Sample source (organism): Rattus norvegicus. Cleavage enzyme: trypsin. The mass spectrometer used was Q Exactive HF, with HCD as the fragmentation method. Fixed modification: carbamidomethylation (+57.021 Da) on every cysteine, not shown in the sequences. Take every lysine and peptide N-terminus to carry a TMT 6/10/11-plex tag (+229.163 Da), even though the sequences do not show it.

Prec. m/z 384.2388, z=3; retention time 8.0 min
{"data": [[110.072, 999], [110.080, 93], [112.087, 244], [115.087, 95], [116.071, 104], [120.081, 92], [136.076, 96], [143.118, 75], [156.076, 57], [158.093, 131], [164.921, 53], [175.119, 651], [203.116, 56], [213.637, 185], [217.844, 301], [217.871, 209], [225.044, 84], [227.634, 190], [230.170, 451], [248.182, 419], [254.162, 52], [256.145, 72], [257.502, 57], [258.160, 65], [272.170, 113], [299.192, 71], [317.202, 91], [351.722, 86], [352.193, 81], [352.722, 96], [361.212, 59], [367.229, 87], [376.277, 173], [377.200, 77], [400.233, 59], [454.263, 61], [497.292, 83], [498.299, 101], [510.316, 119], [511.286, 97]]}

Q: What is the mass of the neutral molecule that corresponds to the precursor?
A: 1149.695 Da, found by subtracting 1.00728 from the m/z and multiplying the difference by 3.

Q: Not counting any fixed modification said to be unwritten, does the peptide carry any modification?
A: No, there is none to report.

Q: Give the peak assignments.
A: 110.072 (imm. H); 112.087 (imm. R-NH3); 158.093 (y1-NH3); 175.119 (y1); 227.634 (b2++); 230.170 (cleaved tag); 254.162 (y2-H2O); 256.145 (b3++); 272.170 (y2); 317.202 (b1); 454.263 (b2); 510.316 (y4-NH3); 511.286 (b3)

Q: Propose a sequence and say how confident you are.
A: SHGLVRPR 90%

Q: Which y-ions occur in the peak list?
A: y1 and y2.

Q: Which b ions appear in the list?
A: b1, b2 and b3.